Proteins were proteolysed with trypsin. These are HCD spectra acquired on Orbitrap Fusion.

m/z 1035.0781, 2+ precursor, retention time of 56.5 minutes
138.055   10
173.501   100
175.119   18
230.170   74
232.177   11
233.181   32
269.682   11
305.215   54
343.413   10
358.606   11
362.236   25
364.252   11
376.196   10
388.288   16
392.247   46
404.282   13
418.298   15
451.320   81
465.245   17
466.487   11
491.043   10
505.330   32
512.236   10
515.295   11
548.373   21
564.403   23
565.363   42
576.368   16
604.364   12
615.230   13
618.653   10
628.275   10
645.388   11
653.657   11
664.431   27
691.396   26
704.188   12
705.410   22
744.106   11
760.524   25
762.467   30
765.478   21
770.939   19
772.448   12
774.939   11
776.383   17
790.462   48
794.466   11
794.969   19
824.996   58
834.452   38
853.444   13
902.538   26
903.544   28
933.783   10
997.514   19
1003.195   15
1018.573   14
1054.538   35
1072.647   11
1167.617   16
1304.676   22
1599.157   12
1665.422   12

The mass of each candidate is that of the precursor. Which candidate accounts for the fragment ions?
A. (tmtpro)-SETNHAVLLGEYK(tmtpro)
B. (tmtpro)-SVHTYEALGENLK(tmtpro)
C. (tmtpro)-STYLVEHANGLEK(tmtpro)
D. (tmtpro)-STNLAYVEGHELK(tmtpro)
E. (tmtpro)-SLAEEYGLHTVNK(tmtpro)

Option E.

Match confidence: 99%
Peaks accounted for: 305.22 [intact tag], 364.25 [a(1)], 392.25 [b(1)], 451.32 [y(1)], 505.33 [b(2)], 548.37 [a(3)], 565.36 [y(2)], 576.37 [b(3)], 664.43 [y(3)], 705.41 [b(4)], 765.48 [y(4)], 834.45 [b(5)], 902.54 [y(5)], 903.54 [y(5) 13C], 997.51 [b(6)], 1054.54 [b(7)], 1072.65 [y(7)], 1167.62 [b(8)], 1304.68 [b(9)]